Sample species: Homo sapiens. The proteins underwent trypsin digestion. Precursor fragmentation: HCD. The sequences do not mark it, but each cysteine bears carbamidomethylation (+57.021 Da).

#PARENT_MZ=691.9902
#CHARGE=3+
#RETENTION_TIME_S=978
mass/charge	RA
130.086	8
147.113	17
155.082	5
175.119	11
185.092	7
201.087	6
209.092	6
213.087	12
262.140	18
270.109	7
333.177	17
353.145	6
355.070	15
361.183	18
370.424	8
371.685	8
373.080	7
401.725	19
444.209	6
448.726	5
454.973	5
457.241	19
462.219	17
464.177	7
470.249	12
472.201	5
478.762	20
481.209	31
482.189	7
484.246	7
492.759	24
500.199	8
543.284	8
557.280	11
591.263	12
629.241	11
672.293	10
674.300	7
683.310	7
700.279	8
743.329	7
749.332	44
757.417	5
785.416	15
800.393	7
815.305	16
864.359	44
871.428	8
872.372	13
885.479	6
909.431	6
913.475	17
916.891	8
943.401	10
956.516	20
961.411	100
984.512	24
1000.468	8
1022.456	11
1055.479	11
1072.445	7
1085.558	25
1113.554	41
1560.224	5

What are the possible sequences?
LKQ(+0.98)REEQAEPDGTEEADK
Certainty: probable, 95%

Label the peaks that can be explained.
{"y1-NH3": 130.09, "y1": 147.11, "internal-PD-CO": 185.09, "internal-AE": 201.09, "internal-PD": 213.09, "y2": 262.14, "internal-PDG": 270.11, "y3": 333.18, "y4-H2O": 444.21, "b7-NH3++": 448.73, "b7++": 457.24, "y4": 462.22, "y9-H2O++": 472.20, "y9++": 481.21, "b8-NH3++": 484.25, "b8++": 492.76, "internal-PDGTE": 500.20, "b9++": 557.28, "y5": 591.26, "internal-PDGTEE": 629.24, "y6-H2O": 674.30, "y7": 749.33, "a6": 757.42, "b6": 785.42, "y8": 864.36, "a7": 885.48, "b7": 913.48, "y16++": 916.89, "y9-H2O": 943.40, "a8": 956.52, "y9": 961.41, "b8": 984.51, "y10-H2O": 1072.45, "a9": 1085.56, "b9": 1113.55}

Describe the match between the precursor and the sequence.
m/z (calc) = 691.9906; error = -0.5 ppm.

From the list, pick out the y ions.
y1, y2, y3, y4, y5, y7, y8, y9 and y16.

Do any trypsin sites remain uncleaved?
Total missed: 2 (after K2 and R4).